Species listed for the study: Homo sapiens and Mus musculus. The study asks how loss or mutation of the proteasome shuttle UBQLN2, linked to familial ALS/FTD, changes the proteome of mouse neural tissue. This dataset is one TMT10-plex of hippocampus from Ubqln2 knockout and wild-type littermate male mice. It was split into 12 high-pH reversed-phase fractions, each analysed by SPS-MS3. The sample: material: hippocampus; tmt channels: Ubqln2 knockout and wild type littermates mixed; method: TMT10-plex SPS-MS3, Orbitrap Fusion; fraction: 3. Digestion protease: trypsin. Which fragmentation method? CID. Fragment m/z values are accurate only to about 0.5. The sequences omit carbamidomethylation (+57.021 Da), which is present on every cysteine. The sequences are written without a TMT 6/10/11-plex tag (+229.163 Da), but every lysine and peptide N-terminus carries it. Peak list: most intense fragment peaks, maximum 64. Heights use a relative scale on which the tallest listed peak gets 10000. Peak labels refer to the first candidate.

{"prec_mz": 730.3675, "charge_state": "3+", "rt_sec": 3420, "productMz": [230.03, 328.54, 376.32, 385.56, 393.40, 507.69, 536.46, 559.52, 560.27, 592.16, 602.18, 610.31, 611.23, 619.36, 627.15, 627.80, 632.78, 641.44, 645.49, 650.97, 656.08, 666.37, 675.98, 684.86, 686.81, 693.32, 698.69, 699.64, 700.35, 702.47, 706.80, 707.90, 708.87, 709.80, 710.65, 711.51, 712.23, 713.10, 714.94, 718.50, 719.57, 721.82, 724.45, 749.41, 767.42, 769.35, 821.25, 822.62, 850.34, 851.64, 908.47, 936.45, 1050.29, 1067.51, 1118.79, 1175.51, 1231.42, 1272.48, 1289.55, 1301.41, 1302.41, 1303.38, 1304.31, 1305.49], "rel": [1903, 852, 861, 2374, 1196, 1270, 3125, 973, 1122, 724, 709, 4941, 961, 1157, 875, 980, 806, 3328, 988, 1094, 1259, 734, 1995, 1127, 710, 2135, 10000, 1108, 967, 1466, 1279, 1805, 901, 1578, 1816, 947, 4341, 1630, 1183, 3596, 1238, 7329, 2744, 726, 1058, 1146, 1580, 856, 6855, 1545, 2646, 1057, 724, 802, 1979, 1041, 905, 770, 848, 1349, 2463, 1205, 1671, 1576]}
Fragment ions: y5+ 592.16, y6+ 693.32, y7+ 821.25, y8+ 908.47, y10++ 560.27, y11+ 1175.51, y12+ 1289.55, y12++ 645.49, y14++ 767.42, b5+ 769.35, b7++ 507.69, b8++ 536.46, b10++ 641.44, b11++ 684.86, b14++ 850.34, y12-NH3+ 1272.48, b11-H2O++ 675.98, precursor-H2O+++ 724.45
Peptide call: DSSHLMNGPISQTTSQTR
Match confidence: 0.99
Formula: C86[13C]4H150N27[15N]O33S | Theoretical neutral mass: 2188.0745 Da | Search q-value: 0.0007 | Protein's organism: Mus musculus | Precursor neutral mass: 2188.081 Da | Order taken from the database: D1-H4, P9-I10, S15-R18